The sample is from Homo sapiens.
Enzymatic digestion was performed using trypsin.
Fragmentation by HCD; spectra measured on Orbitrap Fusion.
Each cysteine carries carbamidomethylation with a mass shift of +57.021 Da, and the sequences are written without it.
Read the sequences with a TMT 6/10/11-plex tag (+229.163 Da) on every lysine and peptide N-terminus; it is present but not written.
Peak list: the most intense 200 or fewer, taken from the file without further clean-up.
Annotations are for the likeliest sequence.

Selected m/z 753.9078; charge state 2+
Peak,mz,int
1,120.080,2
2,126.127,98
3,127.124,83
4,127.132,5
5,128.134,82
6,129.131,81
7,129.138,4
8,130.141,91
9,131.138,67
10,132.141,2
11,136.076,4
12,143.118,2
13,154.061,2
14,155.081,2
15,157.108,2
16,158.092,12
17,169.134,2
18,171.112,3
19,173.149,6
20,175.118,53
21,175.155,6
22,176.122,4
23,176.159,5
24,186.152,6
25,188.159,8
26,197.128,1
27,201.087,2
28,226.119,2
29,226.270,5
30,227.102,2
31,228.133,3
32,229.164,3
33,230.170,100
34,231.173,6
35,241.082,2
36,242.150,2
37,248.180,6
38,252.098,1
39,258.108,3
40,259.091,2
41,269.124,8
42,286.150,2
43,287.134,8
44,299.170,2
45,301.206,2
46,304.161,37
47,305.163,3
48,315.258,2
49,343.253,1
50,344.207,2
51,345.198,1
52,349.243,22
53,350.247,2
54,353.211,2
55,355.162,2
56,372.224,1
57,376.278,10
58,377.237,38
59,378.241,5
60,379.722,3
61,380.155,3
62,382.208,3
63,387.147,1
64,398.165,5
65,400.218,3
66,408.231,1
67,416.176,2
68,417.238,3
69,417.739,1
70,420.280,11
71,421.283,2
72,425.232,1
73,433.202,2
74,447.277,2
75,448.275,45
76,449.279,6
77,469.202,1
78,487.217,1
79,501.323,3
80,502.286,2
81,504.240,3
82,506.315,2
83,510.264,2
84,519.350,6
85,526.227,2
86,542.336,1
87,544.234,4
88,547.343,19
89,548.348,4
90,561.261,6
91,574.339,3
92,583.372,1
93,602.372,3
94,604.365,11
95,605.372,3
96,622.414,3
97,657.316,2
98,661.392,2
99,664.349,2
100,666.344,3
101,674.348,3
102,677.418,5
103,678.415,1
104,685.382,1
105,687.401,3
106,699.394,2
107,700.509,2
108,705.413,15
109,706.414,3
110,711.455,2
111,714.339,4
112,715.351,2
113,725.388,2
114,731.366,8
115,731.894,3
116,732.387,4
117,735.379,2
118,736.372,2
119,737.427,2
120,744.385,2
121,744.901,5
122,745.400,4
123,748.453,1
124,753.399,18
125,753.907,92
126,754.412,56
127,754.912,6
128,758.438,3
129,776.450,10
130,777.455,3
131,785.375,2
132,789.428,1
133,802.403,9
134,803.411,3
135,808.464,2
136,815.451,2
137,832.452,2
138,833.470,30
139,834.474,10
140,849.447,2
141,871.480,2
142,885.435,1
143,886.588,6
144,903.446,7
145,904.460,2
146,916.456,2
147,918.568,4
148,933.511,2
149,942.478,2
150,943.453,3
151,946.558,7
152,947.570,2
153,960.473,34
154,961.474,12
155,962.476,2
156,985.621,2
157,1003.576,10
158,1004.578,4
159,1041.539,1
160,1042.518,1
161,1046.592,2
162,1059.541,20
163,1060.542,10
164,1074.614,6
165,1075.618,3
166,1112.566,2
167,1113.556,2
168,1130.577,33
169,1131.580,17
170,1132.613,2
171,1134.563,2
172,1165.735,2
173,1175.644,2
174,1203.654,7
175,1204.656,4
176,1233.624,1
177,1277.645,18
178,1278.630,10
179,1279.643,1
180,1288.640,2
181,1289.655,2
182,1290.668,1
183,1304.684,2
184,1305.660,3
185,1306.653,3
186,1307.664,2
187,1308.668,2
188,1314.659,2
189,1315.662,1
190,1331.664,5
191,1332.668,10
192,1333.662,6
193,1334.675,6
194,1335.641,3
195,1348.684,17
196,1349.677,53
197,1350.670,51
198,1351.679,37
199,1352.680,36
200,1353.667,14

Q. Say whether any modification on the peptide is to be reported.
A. No, none.

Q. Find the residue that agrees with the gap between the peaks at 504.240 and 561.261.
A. Peak-to-peak difference 57.021; matches glycine (G), residue mass 57.021.

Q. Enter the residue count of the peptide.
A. It contains 13 residues.

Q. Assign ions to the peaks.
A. 175.118 y1 | 304.161 y2 | 433.202 y3 | 504.240 y4 | 561.261 y5 | 674.348 y6 | 731.366 y7 | 802.403 y8 | 903.446 y9 | 960.473 y10 | 1059.541 y11 | 1130.577 y12 | 377.237 b1 | 448.275 b2 | 547.343 b3 | 604.365 b4 | 705.413 b5 | 776.450 b6 | 833.470 b7 | 946.558 b8 | 1003.576 b9 | 1074.614 b10 | 1203.654 b11 | 157.108 y1-18 | 158.092 y1-17 | 286.150 y2-18 | 287.134 y2-17 | 416.176 y3-17 | 487.217 y4-17 | 544.234 y5-17 | 657.316 y6-17 | 714.339 y7-17 | 785.375 y8-17 | 885.435 y9-18 | 943.453 y10-17 | 1041.539 y11-18 | 1042.518 y11-17 | 1112.566 y12-18 | 1113.556 y12-17 | 687.401 b5-18 | 758.438 b6-18 | 349.243 a1 | 420.280 a2 | 519.350 a3 | 677.418 a5 | 748.453 a6 | 744.901 prec-18(2+) | 753.907 prec(2+) | 143.118 internal-AV-28 | 171.112 internal-AV | 201.087 internal-AE | 228.133 internal-AVG | 241.082 internal-EE-18 | 242.150 internal-AGL | 258.108 internal-GAE | 259.091 internal-EE | 299.170 internal-AGLG | 387.147 internal-GAEE | 120.080 imm. F | 230.170 tag ion | 126.127 reporter ion | 127.124 reporter ion | 127.132 reporter ion | 128.134 reporter ion | 129.131 reporter ion | 129.138 reporter ion | 130.141 reporter ion | 131.138 reporter ion | 132.141 reporter ion 13C | 176.122 y1 13C | 231.173 tag ion 13C | 305.163 y2 13C | 350.247 a1 13C | 378.241 b1 13C | 421.283 a2 13C | 449.279 b2 13C | 548.348 b3 13C | 605.372 b4 13C | 678.415 a5 13C | 706.414 b5 13C | 745.400 prec-18(2+) 13C | 754.412 prec(2+) 13C | 754.912 prec(2+) 13C2 | 777.455 b6 13C | 803.411 y8 13C | 834.474 b7 13C | 961.474 y10 13C | 962.476 y10 13C2 | 1004.578 b9 13C | 1060.542 y11 13C | 1075.618 b10 13C | 1131.580 y12 13C | 1204.656 b11 13C

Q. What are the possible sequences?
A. FAVGTAGLGAEER (99%)

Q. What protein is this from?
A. Beta-1,3-galactosyltransferase 6 (B3GALT6, Q96L58), residues 94 to 106.

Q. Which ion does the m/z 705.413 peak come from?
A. m/z 705.413 = b5; the first 5 residues (FAVGT), charge 1+.

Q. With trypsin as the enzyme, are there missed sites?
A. No missed cleavages.